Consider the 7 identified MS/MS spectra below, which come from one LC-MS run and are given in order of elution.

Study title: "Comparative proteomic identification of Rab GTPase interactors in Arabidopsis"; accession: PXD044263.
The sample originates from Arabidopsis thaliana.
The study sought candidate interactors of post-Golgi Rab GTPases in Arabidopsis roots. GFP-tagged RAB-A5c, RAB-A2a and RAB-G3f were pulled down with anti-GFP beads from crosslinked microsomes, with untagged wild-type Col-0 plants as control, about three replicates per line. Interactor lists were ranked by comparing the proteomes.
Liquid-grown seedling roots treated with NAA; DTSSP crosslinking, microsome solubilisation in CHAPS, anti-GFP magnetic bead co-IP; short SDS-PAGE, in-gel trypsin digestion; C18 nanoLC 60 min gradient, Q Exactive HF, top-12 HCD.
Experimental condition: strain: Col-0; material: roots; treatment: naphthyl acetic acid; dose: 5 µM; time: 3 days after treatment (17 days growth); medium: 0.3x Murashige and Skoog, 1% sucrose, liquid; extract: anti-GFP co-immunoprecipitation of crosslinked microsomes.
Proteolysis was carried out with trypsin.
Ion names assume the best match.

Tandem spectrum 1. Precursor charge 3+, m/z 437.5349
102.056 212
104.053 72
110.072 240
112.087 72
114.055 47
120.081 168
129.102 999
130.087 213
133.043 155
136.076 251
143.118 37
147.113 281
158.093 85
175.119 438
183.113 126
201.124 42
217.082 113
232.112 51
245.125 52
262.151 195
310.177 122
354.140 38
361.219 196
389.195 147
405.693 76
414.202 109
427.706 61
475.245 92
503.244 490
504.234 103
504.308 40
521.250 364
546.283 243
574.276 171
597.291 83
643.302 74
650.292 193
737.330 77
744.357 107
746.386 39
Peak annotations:
| m/z | ion |
|---|---|
| 175.119 | y1 |
| 262.151 | y2 |
| 361.219 | y3 |
| 521.250 | y4 |
| 650.292 | y5 |
| 737.330 | y6 |
| 389.195 | b3 |
| 503.244 | b4 |
| 574.276 | b5 |
| 158.093 | y1-NH3 |
| 245.125 | y2-NH3 |
| 643.302 | b6-H2O |
| 475.245 | a4 |
| 546.283 | a5 |
| 102.056 | imm E |
| 104.053 | imm M |
| 112.087 | imm R-NH3 |
| 133.043 | imm C(cam) |
ID: RTMNASEC[Carbamidomethyl]VSR
Reliability: confident
Chemical formula: C49H87N19O19S2
Precursor mass error: -2.9 ppm
Share of listed intensity explained: 50%
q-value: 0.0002

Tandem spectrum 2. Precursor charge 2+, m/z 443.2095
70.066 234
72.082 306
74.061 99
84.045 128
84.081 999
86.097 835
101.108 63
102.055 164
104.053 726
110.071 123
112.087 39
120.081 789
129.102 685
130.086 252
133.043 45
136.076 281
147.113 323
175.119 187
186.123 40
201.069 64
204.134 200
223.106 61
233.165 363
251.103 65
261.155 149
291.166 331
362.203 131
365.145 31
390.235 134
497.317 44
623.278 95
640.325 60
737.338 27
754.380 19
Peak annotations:
| m/z | ion |
|---|---|
| 147.113 | y1 |
| 204.134 | y2 |
| 291.166 | y3 |
| 390.235 | y4 |
| 640.325 | y6 |
| 754.380 | y7 |
| 129.102 | y1-H2O |
| 130.086 | y1-NH3 |
| 186.123 | y2-H2O |
| 365.145 | internal NSY |
| 72.082 | imm V |
| 84.081 | imm K-NH3 |
| 101.108 | imm K |
| 104.053 | imm M |
| 136.076 | imm Y |
ID: MNSYVSGK
Reliability: confident
Chemical formula: C37H60N10O13S
Precursor mass error: -2.0 ppm
Share of listed intensity explained: 55%
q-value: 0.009

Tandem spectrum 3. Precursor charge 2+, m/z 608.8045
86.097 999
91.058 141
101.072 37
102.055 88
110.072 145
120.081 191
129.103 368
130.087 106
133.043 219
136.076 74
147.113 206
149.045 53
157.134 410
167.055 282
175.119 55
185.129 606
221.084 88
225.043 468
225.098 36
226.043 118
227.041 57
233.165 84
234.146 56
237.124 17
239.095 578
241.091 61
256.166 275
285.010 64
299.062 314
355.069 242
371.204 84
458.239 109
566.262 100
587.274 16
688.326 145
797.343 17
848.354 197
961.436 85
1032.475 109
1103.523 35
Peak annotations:
| m/z | ion |
|---|---|
| 147.113 | y1 |
| 234.146 | y2 |
| 371.204 | y3 |
| 458.239 | y4 |
| 587.274 | y5 |
| 688.326 | y6 |
| 848.354 | y7 |
| 961.436 | y8 |
| 1032.475 | y9 |
| 1103.523 | y10 |
| 185.129 | b2 |
| 256.166 | b3 |
| 129.103 | y1-H2O |
| 130.087 | y1-NH3 |
| 157.134 | a2 |
| 225.098 | internal SH |
| 86.097 | imm L/I |
| 102.055 | imm E |
| 110.072 | imm H |
| 133.043 | imm C(cam) |
ID: IAALC[Carbamidomethyl]TESHSK
Reliability: confident
Chemical formula: C50H85N15O18S
Precursor mass error: +2.2 ppm
Share of listed intensity explained: 59%
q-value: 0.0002

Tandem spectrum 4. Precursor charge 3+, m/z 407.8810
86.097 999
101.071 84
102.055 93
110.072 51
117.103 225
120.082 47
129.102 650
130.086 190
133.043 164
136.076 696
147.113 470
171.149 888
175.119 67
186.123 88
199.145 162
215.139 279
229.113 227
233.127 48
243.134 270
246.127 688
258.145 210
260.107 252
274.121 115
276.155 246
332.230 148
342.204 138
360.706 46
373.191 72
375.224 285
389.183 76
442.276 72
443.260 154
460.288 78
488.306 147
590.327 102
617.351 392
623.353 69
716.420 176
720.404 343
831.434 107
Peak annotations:
| m/z | ion |
|---|---|
| 147.113 | y1 |
| 332.230 | y3 |
| 460.288 | y4 |
| 623.353 | y5 |
| 720.404 | y6 |
| 360.706 | y6++ |
| 260.107 | b2 |
| 373.191 | b3 |
| 129.102 | y1-H2O |
| 130.086 | y1-NH3 |
| 442.276 | y4-H2O |
| 443.260 | y4-NH3 |
| 831.434 | y7-H2O |
| 389.183 | internal PYQ |
| 86.097 | imm L/I |
| 101.071 | imm Q |
| 102.055 | imm E |
| 133.043 | imm C(cam) |
| 136.076 | imm Y |
ID: VC[Carbamidomethyl]IEPYQGKK
Reliability: confident
Chemical formula: C54H88N14O16S
Precursor mass error: -1.0 ppm
Share of listed intensity explained: 50%
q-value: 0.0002

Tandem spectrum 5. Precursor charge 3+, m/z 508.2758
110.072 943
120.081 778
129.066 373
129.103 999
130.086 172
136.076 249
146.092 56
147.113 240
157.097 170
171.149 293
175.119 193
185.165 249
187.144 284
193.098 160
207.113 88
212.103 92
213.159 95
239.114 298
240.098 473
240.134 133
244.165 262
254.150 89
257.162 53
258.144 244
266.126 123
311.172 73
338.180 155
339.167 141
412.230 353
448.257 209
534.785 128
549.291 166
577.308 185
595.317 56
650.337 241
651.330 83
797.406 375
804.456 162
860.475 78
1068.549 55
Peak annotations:
| m/z | ion |
|---|---|
| 147.113 | y1 |
| 412.230 | y3 |
| 549.291 | y4 |
| 650.337 | y5 |
| 797.406 | y6 |
| 1068.549 | y9 |
| 534.785 | y9++ |
| 129.103 | y1-H2O |
| 130.086 | y1-NH3 |
| 257.162 | y2-H2O |
| 258.144 | y2-NH3 |
| 239.114 | b2-H2O |
| 240.098 | b2-NH3 |
| 338.180 | b3-H2O |
| 339.167 | b3-NH3 |
| 595.317 | b6-H2O |
| 157.097 | internal VG |
| 266.126 | internal HQ |
| 110.072 | imm H |
| 120.081 | imm F |
ID: QQVVGTLFTHHQK
Reliability: confident
Chemical formula: C68H107N21O19
Precursor mass error: +0.2 ppm
Share of listed intensity explained: 64%
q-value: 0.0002

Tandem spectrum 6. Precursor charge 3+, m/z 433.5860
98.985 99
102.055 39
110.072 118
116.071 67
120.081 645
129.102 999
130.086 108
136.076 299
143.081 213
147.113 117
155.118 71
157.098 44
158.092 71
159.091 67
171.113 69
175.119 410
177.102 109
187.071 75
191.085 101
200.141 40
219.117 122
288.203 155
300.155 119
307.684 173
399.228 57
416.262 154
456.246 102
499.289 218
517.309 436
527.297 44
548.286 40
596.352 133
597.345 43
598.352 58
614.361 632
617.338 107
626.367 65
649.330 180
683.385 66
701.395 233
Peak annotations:
| m/z | ion |
|---|---|
| 175.119 | y1 |
| 288.203 | y2 |
| 416.262 | y3 |
| 517.309 | y4 |
| 614.361 | y5 |
| 307.684 | y5++ |
| 701.395 | y6 |
| 200.141 | b2 |
| 499.289 | b5 |
| 598.352 | b6 |
| 158.092 | y1-NH3 |
| 596.352 | y5-H2O |
| 683.385 | y6-H2O |
| 120.081 | b3-H2O++ |
| 187.071 | internal GE |
| 300.155 | internal GEL |
| 102.055 | imm E |
ID: AKGELVSPTQLR
Reliability: confident
Chemical formula: C56H99N17O18
Precursor mass error: +0.6 ppm
Share of listed intensity explained: 53%
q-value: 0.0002

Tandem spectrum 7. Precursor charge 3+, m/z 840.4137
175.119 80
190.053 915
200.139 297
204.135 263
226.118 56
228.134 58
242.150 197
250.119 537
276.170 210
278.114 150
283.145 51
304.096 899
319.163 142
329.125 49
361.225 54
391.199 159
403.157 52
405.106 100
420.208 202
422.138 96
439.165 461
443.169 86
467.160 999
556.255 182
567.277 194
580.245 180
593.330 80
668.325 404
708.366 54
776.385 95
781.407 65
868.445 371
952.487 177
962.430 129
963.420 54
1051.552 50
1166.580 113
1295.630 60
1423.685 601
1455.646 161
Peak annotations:
| m/z | ion |
|---|---|
| 204.135 | y2 |
| 319.163 | y3 |
| 420.208 | y4 |
| 567.277 | y5 |
| 668.325 | y6 |
| 781.407 | y7 |
| 868.445 | y8 |
| 1423.685 | y13 |
| 776.385 | y14++ |
| 190.053 | b1 |
| 304.096 | b2 |
| 467.160 | b3 |
| 580.245 | b4 |
| 439.165 | a3 |
| 200.139 | internal NI-CO |
| 228.134 | internal NI |
| 242.150 | internal LGA |
| 250.119 | internal NY-CO |
| 276.170 | internal FK |
| 278.114 | internal NY |
| 391.199 | internal NYL |
| 443.169 | internal PAC[Carbamidomethyl]N |
| 556.255 | internal PAC[Carbamidomethyl]NI |
ID: [Acetyl]-M[Oxidation]NYLLGAFKPAC[Carbamidomethyl]NISITFTDGK
Reliability: confident
Chemical formula: C113H175N27O34S2
Precursor mass error: -1.7 ppm
Share of listed intensity explained: 84%
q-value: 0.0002